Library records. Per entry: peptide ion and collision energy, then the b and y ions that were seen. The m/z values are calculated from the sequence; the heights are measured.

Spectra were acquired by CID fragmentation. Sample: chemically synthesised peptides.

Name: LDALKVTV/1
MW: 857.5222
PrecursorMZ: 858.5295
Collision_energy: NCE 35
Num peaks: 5
300.155 30 b3
413.239 110 b4
541.334 60 b5
640.403 999 b6
741.451 839 b7

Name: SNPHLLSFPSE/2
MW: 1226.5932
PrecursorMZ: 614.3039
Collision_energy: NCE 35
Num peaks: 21
202.082 30 b2
235.092 80 y2
332.145 999 y3
436.194 50 b4
448.735 10 b8(2+)
465.240 20 y8(2+)
479.214 260 y4
497.261 130 b9(2+)
513.766 110 y9(2+)
540.777 360 b10(2+)
549.278 150 b5
566.246 190 y5
570.788 30 y10(2+)
662.362 360 b6
679.330 70 y6
749.394 240 b7
792.414 40 y7
896.462 939 b8
993.515 30 b9
1026.526 160 y9
1080.547 90 b10

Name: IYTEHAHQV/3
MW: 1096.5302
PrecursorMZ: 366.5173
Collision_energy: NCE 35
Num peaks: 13
227.624 40 y4(2+)
246.145 30 y2
277.155 140 b2
296.154 40 y5(2+)
322.656 30 b5(2+)
358.174 50 b6(2+)
360.675 539 y6(2+)
411.199 849 y7(2+)
426.704 80 b7(2+)
454.241 20 y4
490.733 120 b8(2+)
492.730 999 y8(2+)
591.300 10 y5

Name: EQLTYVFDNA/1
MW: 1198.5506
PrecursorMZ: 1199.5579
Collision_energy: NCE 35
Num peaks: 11
466.193 30 y4
565.262 272 y5
635.304 242 b5
728.325 303 y6
734.372 999 b6
829.373 333 y7
881.440 560 b7
942.457 333 y8
996.467 590 b8
1070.515 45 y9
1110.510 590 b9

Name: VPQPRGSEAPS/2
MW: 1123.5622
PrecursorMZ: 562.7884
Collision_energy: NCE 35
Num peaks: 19
197.128 20 b2
203.103 320 y2
274.140 50 y3
325.187 50 b3
403.182 20 y4
426.222 20 b8(2+)
461.741 110 b9(2+)
464.728 60 y9(2+)
510.267 200 b10(2+)
513.254 959 y10(2+)
547.236 30 y6
578.341 20 b5
703.337 10 y7
722.394 30 b7
800.390 470 y8
851.437 140 b8
922.474 999 b9
928.448 160 y9
1025.501 20 y10

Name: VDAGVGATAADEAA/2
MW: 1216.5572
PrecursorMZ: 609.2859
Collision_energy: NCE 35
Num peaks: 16
286.140 53 b3
343.161 105 b4
442.230 684 b5
476.199 578 y5
499.251 105 b6
547.236 421 y6
570.288 999 b7
648.284 894 y7
671.336 316 b8
719.321 105 y8
742.373 316 b9
776.342 684 y9
813.410 53 b10
875.411 53 y10
932.432 105 y11
1057.480 736 b12

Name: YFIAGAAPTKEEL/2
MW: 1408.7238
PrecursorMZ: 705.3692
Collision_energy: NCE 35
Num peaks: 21
261.145 20 y2
311.139 120 b2
424.223 90 b3
495.260 70 b4
518.282 30 y4
550.303 40 y11(2+)
552.282 40 b5
575.301 100 b11(2+)
623.319 180 b6
639.822 999 b12(2+)
694.356 250 b7
716.383 380 y6
787.420 220 y7
858.457 70 y8
892.456 30 b9
915.478 230 y9
986.515 190 y10
1020.551 70 b10
1099.599 80 y11
1149.594 170 b11
1278.636 80 b12

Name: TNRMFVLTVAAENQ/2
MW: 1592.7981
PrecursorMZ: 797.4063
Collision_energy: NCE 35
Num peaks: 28
261.119 80 y2
372.199 70 b3
390.162 70 y3
431.734 10 b7(2+)
461.199 140 y4
482.258 10 b8(2+)
503.239 50 b4
532.236 410 y5
567.310 60 b10(2+)
602.829 60 b11(2+)
631.305 190 y6
650.308 330 b5
667.350 190 b12(2+)
724.372 559 b13(2+)
732.352 420 y7
749.376 370 b6
845.436 230 y8
862.460 589 b7
944.505 110 y9
963.508 270 b8
1062.576 999 b9
1091.573 50 y10
1133.614 430 b10
1204.651 290 b11
1222.614 20 y11
1333.693 190 b12
1378.715 10 y12
1447.736 170 b13

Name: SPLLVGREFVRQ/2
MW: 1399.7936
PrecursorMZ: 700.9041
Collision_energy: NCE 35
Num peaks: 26
298.176 130 b3
303.178 30 y2
402.246 40 y3
411.260 120 b4
417.733 20 y6(2+)
426.751 10 b8(2+)
446.243 30 y7(2+)
495.778 40 y8(2+)
500.285 40 b9(2+)
510.329 180 b5
549.314 200 y4
552.320 60 y9(2+)
567.350 40 b6
608.862 70 y10(2+)
627.870 999 b11(2+)
657.388 210 y11(2+)
678.357 929 y5
723.451 70 b7
834.458 40 y6
852.494 190 b8
891.480 60 y7
990.548 30 y8
999.562 80 b9
1098.631 190 b10
1103.632 10 y9
1254.732 150 b11

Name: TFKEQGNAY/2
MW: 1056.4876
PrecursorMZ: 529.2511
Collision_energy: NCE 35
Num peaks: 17
182.081 500 y1
249.123 233 b2
253.118 166 y2
367.161 33 y3
377.218 33 b3
403.196 67 b7(2+)
424.183 233 y4
438.714 999 b8(2+)
478.727 67 y8(2+)
506.261 266 b4
552.241 67 y5
634.320 200 b5
681.284 67 y6
691.341 33 b6
805.384 133 b7
809.379 799 y7
876.421 533 b8

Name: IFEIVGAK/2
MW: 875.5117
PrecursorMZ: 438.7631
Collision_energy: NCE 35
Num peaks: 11
261.160 340 b2
275.171 50 y3
374.240 60 y4
382.221 30 y7(2+)
390.202 60 b3
487.324 140 y5
503.286 20 b4
602.355 20 b5
616.366 999 y6
730.413 10 b7
763.435 200 y7

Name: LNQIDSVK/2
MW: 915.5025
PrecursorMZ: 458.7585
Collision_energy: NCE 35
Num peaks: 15
147.113 70 y1
228.134 370 b2
246.181 30 y2
333.213 250 y3
345.195 80 y6(2+)
356.193 250 b3
402.217 170 y7(2+)
448.240 410 y4
469.277 50 b4
561.324 500 y5
584.304 120 b5
671.336 40 b6
689.383 999 y6
770.404 40 b7
803.426 190 y7